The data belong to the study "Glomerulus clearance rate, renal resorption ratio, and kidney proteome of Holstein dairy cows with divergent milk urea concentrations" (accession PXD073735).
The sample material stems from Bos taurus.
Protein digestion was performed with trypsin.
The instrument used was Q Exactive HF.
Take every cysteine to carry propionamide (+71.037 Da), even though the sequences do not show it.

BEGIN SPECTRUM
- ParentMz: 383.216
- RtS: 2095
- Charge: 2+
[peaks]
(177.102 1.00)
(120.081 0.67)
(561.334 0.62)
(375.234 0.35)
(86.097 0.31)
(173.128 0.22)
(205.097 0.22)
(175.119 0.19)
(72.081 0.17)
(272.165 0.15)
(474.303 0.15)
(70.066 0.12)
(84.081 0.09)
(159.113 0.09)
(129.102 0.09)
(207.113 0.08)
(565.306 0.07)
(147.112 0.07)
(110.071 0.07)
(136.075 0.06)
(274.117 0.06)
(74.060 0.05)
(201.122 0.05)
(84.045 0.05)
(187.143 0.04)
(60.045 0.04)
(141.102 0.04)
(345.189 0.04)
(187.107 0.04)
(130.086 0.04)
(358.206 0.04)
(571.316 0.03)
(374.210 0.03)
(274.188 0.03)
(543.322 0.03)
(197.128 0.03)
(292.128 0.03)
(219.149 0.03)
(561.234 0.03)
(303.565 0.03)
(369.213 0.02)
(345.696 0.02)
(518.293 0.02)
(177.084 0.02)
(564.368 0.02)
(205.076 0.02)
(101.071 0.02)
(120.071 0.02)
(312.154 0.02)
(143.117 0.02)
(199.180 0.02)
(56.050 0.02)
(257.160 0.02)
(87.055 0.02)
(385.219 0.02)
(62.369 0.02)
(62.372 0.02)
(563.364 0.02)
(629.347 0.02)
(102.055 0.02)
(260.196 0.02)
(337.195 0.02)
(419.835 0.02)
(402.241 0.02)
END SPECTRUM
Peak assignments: S immonium 60.045 | V immonium 72.081 | T immonium 74.060 | F immonium 120.081 | internal SV-CO 159.113 | internal VT-CO 173.128 | y1+ 175.119 | a2+ 177.102 | internal SV 187.107 | internal VT 201.122 | b2+ 205.097 | y2-NH3+ 257.160 | y5-H2O++ 272.165 | b3-H2O+ 274.117 | y2+ 274.188 | b3+ 292.128 | y6-H2O++ 345.696 | y3-NH3+ 358.206 | parent-H2O++ 374.210 | y3+ 375.234 | y4+ 474.303 | y5-H2O+ 543.322 | y5+ 561.334
Best candidate: GFSVTVR - 0.99
Modifications: none
Matched intensity: 71%
Backbone bonds with an ion: 5 of 6
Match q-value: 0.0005
Organism: Bos taurus